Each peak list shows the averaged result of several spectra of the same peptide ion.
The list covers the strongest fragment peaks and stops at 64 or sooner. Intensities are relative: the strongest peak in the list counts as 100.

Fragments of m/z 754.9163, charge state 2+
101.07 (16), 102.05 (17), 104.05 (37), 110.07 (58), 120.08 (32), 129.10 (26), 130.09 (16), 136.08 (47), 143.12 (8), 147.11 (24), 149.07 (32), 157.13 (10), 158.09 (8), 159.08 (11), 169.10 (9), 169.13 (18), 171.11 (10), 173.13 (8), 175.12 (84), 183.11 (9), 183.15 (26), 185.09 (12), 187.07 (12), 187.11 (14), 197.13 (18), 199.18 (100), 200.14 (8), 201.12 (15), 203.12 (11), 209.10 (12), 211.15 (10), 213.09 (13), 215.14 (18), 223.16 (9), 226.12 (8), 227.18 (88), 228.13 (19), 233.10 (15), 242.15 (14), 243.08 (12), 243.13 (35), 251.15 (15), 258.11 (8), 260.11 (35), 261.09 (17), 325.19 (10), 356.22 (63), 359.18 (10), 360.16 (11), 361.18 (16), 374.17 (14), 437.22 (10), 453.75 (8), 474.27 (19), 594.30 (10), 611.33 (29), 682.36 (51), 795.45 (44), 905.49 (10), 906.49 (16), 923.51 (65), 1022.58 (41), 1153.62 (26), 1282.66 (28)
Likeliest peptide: LLEMVQLAHLADR (0.99)
Elemental formula: C66H113N19O19S
Matched intensity: 71%
Bonds covered: 10 of 12
Protein's organism: Escherichia coli
Fragment matches: 175.12 y1; 361.18 y3; 474.27 y4; 611.33 y5; 682.36 y6; 795.45 y7; 923.51 y8; 1022.58 y9; 1153.62 y10; 1282.66 y11; 227.18 b2; 356.22 b3; 158.09 y1-NH3; 594.30 y5-NH3; 905.49 y8-H2O; 906.49 y8-NH3; 453.75 y8-NH3++; 199.18 a2; 159.08 int. AD-CO; 187.07 int. AD; 200.14 int. VQ-CO; 209.10 int. AH; 215.14 int. LE-CO; 223.16 int. HL-CO; 228.13 int. VQ; 233.10 int. EM-CO; 242.15 int. QL; 243.08 int. EM-H2O; 243.13 int. LE; 251.15 int. HL; 261.09 int. EM; 359.18 int. MVQ; 360.16 int. EMV; 374.17 int. LEM; 437.22 int. HLAD; 101.07 Imm-Q; 102.05 Imm-E; 104.05 Imm-M; 110.07 Imm-H

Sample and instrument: This sample is of Escherichia coli origin. Fragmentation technique: HCD.